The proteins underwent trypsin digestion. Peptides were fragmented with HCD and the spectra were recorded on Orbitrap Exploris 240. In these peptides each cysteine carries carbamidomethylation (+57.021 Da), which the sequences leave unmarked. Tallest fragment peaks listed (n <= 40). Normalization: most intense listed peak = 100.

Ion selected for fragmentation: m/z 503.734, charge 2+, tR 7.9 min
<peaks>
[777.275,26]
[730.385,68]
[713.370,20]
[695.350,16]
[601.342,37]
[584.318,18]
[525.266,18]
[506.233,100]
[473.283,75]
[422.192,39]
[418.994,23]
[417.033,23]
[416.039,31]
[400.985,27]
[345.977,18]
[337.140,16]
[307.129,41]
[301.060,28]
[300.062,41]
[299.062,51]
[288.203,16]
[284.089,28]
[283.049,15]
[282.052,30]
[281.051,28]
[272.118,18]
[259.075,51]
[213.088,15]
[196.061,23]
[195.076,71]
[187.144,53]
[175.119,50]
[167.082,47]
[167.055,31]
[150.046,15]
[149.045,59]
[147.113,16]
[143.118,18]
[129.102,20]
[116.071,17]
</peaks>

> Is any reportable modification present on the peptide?
Yes, namely oxidation on M2.

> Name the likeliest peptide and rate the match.
EM[Oxidation]EQGQIR
Confidence in the match: confident, 99%

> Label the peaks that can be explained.
- y1, 175.119
- b2-CH4SO, 213.088
- b2-H2O, 259.075
- y2, 288.203
- y4, 473.283
- y5-NH3, 584.318
- y5, 601.342
- y6, 730.385

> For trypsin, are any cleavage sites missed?
No missed sites.